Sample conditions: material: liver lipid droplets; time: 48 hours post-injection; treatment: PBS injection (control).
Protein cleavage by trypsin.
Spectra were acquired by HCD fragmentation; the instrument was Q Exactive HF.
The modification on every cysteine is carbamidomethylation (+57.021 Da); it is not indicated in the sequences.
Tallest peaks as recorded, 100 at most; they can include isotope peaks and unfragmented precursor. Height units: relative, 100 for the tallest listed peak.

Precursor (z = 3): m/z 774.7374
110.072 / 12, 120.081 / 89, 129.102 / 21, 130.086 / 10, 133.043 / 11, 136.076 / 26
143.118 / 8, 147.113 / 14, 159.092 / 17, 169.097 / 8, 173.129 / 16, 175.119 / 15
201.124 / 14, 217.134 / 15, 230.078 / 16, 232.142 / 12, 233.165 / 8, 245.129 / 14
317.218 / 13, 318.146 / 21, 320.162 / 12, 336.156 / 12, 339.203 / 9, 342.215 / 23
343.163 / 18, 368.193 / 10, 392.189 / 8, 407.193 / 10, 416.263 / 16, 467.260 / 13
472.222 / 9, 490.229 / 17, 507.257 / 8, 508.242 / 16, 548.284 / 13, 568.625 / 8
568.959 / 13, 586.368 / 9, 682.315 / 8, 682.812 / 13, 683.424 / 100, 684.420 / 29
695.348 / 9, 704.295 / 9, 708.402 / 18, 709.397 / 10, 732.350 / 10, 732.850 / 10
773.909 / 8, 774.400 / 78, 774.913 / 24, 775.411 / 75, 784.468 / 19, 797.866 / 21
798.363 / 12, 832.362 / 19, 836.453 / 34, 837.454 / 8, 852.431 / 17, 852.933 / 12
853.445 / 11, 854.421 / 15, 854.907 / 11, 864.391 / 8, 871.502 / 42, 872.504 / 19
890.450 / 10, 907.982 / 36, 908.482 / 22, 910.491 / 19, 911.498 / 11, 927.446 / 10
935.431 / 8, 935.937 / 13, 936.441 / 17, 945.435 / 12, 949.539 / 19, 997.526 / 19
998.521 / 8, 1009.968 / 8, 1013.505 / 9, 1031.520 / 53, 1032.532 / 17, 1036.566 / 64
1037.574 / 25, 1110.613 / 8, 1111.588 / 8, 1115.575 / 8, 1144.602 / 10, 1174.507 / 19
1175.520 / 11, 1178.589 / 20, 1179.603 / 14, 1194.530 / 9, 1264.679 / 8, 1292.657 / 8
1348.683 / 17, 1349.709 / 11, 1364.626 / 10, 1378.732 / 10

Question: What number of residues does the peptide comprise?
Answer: Residues: 23.

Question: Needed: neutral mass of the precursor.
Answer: Neutral mass: 2321.190 Da; formula: (m/z − 1.00728) × 3.

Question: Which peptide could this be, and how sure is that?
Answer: STFATPGVNVGLFCSTPAVAIGR, probability 99%

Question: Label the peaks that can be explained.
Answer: 683.424 y7, 120.081 imm F, 1031.520 b11, 871.502 y9, 907.982 y18 2+, 342.215 y7 2+, 908.482 y18 2+ iso1, 318.146 b3-H2O, 1178.589 y11, 784.468 y8, 872.504 y9 iso1, 1032.532 b11 iso1, 490.229 b5-H2O, 508.242 b5, 416.263 y4, 175.119 y1, 467.260 int. PGVNV, 336.156 b3, 232.142 y2, 320.162 int. TFA, 133.043 imm C(cam), 1144.602 b12, 407.193 b4, 368.193 int. PGVN, 339.203 int. PAVA, 1013.505 b11-H2O, 586.368 y6, 507.257 y10-H2O 2+
Further peaks fit a co-eluting peptide: DNTEPGHIPGSVSVPFDSFLSPSGHFLPR (4+), giving 230.078 b2, 864.391 b8, 910.491 y8, 997.526 y9, 1110.613 y10